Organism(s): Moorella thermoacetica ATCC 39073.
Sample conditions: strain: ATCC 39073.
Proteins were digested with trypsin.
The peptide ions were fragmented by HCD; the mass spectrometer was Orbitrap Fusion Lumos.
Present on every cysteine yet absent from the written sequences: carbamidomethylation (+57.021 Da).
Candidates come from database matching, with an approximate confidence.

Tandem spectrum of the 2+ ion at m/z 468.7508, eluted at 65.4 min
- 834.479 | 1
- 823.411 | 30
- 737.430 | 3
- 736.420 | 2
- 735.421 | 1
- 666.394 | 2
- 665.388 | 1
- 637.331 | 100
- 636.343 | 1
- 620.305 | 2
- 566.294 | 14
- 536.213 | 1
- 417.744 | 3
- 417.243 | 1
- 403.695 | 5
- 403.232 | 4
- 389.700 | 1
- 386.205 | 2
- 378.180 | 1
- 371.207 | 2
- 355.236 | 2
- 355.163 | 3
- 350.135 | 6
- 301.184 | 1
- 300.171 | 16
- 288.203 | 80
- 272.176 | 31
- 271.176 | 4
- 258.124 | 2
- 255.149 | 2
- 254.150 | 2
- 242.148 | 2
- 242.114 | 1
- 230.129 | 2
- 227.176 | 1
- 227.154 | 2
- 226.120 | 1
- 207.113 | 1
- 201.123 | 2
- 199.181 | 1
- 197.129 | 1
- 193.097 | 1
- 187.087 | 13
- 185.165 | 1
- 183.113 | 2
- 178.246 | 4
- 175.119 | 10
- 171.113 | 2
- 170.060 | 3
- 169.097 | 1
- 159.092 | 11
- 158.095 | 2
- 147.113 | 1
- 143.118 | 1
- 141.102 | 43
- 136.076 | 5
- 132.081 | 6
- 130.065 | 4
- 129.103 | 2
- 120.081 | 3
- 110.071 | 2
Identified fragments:
- imm(Y), 136.08
- imm(W), 159.09
- y1+, 175.12
- internal WA-CO, 230.13
- internal WA, 258.12
- y2-NH3+, 271.18
- a2+, 272.18
- y2+, 288.20
- b2+, 300.17
- internal AYD, 350.14
- b3+, 371.21
- y3-NH3+, 386.21
- y3+, 403.23
- y6-NH3++, 403.70
- internal WAYD, 536.21
- y4+, 566.29
- y5-NH3+, 620.31
- y5+, 637.33
- y6+, 823.41
Candidate sequences:
  LWAYDIR (50%)
  IWAYDIR (50%)
Measured neutral mass: 935.487 Da